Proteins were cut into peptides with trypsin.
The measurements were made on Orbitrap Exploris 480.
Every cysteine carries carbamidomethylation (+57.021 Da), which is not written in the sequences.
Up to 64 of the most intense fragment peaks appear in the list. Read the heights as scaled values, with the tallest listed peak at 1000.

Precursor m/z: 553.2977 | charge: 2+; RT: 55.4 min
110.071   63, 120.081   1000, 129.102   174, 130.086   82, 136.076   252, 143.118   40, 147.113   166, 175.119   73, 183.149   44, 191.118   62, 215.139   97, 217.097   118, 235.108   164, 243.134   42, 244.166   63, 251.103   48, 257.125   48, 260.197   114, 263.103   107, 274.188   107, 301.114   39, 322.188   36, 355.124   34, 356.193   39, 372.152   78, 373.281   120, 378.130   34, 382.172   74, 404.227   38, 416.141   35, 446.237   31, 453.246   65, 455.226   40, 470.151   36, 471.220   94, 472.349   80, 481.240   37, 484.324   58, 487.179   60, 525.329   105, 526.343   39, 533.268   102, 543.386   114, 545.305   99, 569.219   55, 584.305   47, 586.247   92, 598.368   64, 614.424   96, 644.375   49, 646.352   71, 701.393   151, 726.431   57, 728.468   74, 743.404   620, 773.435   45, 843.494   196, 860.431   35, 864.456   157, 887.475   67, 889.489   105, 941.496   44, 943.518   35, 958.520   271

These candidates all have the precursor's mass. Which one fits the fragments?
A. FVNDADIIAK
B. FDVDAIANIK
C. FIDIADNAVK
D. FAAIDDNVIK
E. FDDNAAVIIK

FDDNAAVIIK (E). Matched b and y ions stand at 2 for A, 5 for B, 3 for C, 4 for D and 11 for E.

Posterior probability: 99%
Marked peaks: y1 at 147.113 | y2 at 260.197 | y3 at 373.281 | y4 at 472.349 | y5 at 543.386 | y6 at 614.424 | y7 at 728.468 | y8 at 843.494 | y9 at 958.520 | b2 at 263.103 | b3 at 378.130 | y1-H2O at 129.102 | y1-NH3 at 130.086 | y9-NH3 at 941.496 | a2 at 235.108 | internal NAA at 257.125 | internal DNA at 301.114 | internal NAAV at 356.193 | internal DNAA at 372.152 | internal DDNA at 416.141 | Imm-F at 120.081